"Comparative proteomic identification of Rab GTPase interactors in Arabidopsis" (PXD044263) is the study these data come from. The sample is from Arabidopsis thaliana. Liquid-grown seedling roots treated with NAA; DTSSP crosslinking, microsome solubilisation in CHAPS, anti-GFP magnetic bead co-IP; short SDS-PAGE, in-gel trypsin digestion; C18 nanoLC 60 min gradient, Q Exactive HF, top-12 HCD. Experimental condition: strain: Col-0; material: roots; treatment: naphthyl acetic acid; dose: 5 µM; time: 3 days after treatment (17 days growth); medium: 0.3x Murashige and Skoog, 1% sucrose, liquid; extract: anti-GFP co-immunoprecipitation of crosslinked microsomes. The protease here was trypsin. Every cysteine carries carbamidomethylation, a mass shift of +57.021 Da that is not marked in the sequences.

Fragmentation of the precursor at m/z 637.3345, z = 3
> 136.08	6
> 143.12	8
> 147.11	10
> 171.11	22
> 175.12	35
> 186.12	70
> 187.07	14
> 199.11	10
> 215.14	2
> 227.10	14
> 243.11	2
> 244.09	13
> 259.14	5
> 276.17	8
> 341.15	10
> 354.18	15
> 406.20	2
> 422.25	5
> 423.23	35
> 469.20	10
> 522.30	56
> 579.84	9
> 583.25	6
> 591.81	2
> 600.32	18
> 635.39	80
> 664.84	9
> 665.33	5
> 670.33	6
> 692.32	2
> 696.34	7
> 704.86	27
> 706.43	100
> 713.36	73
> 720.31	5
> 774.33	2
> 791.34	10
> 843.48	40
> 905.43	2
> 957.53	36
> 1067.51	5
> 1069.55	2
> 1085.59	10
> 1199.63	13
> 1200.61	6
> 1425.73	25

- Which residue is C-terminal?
  It is arginine (R).

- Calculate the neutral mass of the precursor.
  The expression (m/z − 1.00728) × 3 evaluates to 1908.982 Da.

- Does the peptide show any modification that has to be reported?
  No, there is none to report.

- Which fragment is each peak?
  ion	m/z
y1+	175.12
y2+	276.17
y3+	423.23
y4+	522.30
y5+	635.39
y6+	706.43
y7+	843.48
y7++	422.25
y8+	957.53
y9+	1085.59
y10+	1199.63
y10++	600.32
y11++	664.84
y12+	1425.73
y12++	713.36
b2+	171.11
b10+	1067.51
y2-NH3+	259.14
y3-NH3+	406.20
y10-NH3++	591.81
y12-NH3++	704.86
a2+	143.12
int(GK)	186.12
int(GE)	187.07
int(PE-CO)	199.11
int(PE)	227.10
int(NQ)	243.11
int(EN)	244.09
int(PEN)	341.15
int(PENQN)	583.25
int(PENQNH)	720.31

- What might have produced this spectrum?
  LGEGKPENQNHAIVFTR (prob. 0.95)

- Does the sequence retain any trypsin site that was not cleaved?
  None were missed.

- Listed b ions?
  b2 and b10.

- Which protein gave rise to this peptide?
  Callose synthase 9 (CALS9, Q9SFU6), residues 1262 to 1278 (other genes whose proteins hold it: 10).

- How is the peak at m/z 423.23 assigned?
  m/z 423.23 is due to y3+, that is, the last 3 residues (FTR), charge 1+.